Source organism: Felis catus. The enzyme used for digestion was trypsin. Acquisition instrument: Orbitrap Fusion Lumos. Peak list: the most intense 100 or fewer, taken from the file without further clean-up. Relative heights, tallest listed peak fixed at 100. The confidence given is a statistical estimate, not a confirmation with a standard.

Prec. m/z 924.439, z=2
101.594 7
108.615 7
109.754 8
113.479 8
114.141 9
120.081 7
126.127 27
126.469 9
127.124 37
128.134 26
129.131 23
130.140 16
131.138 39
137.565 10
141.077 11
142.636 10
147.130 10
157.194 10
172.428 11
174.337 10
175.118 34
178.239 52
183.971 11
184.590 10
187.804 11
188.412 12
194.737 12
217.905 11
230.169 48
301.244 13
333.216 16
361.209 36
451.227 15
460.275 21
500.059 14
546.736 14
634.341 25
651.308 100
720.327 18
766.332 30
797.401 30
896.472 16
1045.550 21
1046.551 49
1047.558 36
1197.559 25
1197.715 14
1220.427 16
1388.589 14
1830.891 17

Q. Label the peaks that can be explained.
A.
175.118,y1 +R
451.227,y3 +FE
651.308,y5 +AE
766.332,y6 +N(+0.98)
1388.589,y12
361.209,b1 +(+229.16)-M
460.275,b2 +V
634.341,b4 +SS
797.401,b5 +Y
896.472,b6 +V
1197.559,b9 +GEN(+0.98)
333.216,a1
120.081,immonium F
230.169,tag ion
126.127,reporter
127.124,reporter
128.134,reporter
129.131,reporter
130.140,reporter
131.138,reporter

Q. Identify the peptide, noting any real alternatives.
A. (+229.16)-MVSSYVGEN(+0.98)AEFER, confident